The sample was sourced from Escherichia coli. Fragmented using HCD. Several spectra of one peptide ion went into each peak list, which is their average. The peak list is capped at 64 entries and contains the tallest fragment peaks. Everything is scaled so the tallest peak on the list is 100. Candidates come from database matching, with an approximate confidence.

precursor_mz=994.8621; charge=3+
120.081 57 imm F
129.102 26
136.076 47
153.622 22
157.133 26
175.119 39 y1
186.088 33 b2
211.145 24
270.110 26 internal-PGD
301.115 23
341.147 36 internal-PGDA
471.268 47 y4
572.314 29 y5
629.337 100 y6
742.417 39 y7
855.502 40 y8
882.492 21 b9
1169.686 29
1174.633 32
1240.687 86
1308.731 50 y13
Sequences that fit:
1) NAAQLLSALSEFAMLNPGDAILLGTPQAR 90%
Bonds covered: 9 of 28